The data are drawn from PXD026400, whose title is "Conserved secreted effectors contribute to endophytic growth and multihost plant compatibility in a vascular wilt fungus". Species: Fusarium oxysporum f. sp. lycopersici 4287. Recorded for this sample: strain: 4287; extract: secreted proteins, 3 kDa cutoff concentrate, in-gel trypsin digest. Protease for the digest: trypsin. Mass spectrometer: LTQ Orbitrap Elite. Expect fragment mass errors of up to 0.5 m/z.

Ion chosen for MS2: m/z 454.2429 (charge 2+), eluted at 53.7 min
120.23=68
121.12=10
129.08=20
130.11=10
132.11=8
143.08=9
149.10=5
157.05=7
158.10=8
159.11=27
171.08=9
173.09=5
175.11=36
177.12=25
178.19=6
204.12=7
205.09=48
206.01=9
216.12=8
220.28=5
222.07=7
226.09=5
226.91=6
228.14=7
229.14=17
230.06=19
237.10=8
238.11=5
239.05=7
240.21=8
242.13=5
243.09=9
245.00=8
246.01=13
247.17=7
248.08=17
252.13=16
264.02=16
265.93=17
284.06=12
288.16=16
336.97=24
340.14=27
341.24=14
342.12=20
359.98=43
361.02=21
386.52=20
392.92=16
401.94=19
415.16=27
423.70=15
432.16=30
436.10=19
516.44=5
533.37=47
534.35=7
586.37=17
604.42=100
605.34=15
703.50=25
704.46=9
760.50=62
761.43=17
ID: FGVATWAR - very high, 99%
PTMs: none
Elemental formula: C43H62N12O10
Monoisotopic mass: 906.4712 Da
Intensity explained: 39%
Cleavages seen: 5 of 7
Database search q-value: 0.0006
Order taken from the database: T5-A7
Annotated peaks:
mz,ion
175.11,y1
533.37,y4
604.42,y5
703.50,y6
760.50,y7
205.09,b2
158.10,y1-NH3
228.14,y2-H2O
516.44,y4-NH3
586.37,y5-H2O
177.12,a2
159.11,immonium W
534.35,y4 isotope
605.34,y5 isotope
704.46,y6 isotope
761.43,y7 isotope